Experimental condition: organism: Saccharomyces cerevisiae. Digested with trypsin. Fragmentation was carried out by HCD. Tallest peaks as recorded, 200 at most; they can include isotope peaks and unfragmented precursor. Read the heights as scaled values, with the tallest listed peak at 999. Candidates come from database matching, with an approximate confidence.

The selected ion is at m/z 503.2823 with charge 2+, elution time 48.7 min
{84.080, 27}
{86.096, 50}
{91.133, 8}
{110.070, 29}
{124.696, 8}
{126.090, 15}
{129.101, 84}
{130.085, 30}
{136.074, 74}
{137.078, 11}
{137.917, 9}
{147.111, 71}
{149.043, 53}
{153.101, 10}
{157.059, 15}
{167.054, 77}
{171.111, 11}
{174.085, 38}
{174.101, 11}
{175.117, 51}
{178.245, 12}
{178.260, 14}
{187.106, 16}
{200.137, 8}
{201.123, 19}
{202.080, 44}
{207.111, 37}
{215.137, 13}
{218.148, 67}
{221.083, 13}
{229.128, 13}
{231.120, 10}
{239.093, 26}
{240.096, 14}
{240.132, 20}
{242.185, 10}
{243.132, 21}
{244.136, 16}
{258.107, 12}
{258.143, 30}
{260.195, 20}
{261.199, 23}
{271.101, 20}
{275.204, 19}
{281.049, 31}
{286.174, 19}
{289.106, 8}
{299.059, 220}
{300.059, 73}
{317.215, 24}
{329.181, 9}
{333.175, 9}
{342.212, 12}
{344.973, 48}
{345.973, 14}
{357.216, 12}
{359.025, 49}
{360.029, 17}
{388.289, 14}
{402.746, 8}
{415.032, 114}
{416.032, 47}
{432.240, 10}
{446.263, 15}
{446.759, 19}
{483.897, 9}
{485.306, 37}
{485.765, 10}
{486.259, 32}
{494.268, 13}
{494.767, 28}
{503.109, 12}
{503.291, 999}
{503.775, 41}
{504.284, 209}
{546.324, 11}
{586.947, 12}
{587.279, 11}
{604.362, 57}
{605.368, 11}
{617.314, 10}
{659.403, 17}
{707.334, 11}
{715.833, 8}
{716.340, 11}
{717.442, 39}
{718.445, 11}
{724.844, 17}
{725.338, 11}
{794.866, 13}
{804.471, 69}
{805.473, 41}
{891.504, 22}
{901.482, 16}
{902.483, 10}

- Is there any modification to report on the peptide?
  Negative.

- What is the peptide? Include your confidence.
  #1 NSSLSELKK	0.99

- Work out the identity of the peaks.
  - y(1), 147.111
- y(2), 275.204
- y(3), 388.289
- y(5), 604.362
- y(6), 717.442
- y(7), 804.471
- y(7)^2+, 402.746
- y(8), 891.504
- y(8)^2+, 446.263
- b(2), 202.080
- b(3), 289.106
- y(1)-H2O, 129.101
- y(1)-NH3, 130.085
- b(3)-H2O, 271.101
- a(2), 174.085
- precursor-H2O^2+, 494.268
- precursor-NH3^2+, 494.767
- imm. K-NH3, 84.080
- imm. L/I, 86.096
- y(5) isotope, 605.368
- y(6) isotope, 718.445
- y(7) isotope, 805.473

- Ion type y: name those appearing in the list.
  y1, y2, y3, y5, y6, y7 and y8.